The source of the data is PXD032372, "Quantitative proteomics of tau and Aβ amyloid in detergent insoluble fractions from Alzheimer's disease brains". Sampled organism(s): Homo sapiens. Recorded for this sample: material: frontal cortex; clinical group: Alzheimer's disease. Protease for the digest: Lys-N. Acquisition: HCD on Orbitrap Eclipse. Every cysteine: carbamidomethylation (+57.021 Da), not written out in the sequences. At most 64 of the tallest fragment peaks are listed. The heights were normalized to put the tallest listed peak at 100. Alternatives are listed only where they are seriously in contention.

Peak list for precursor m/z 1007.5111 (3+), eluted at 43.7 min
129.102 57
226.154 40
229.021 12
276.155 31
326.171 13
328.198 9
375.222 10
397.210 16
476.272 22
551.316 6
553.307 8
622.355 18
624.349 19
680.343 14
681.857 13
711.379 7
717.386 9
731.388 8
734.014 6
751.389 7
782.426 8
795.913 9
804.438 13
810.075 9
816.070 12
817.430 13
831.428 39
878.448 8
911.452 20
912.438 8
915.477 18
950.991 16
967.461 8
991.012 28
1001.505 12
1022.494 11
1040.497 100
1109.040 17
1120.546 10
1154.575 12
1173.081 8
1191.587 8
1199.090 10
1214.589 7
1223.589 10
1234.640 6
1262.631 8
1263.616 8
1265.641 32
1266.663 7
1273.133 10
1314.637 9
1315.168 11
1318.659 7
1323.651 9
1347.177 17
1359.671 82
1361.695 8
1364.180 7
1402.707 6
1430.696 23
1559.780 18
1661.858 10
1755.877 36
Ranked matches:
#1 KAQGPAASAEEPKPVEAPAANSDQTVTVKE [99%]
Modified residues: none
Formula: C128H210N36O48
Precursor mass error: +0.5 ppm
Cleavages seen: 22 of 29
Protein: Brain acid soluble protein 1 (BASP1, P80723)
Position in protein: 198-227
Observed mass: 3019.511 Da
Matched peaks: int PK = 226.154; y2 = 276.155; int PVE = 326.171; b3 = 328.198; y3 = 375.222; int PVEA = 397.210; y4 = 476.272; int PKPVE = 551.316; b6 = 553.307; int PKPVEA = 622.355; b7 = 624.349; y13++ = 680.343; b14++ = 681.857; b8 = 711.379; b15++ = 731.388; b9 = 782.426; b16++ = 795.913; y7 = 804.438; b17++ = 831.428; y17++ = 878.448; b10 = 911.452; b19++ = 915.477; b20++ = 950.991; y19++ = 991.012; parent-H2O+++ = 1001.505; b11-H2O = 1022.494; b11 = 1040.497; b23++ = 1109.040; y10 = 1120.546; b24++ = 1173.081; y11 = 1191.587; y23++ = 1199.090; b25-H2O++ = 1214.589; b25++ = 1223.589; y12 = 1262.631; b13 = 1265.641; b26++ = 1273.133; b27-H2O++ = 1314.637; y26++ = 1318.659; b27++ = 1323.651; y27++ = 1347.177; y13 = 1359.671; b28-H2O++ = 1364.180; y28-NH3++ = 1402.707; y14 = 1430.696; y15 = 1559.780; b17 = 1661.858; y17 = 1755.877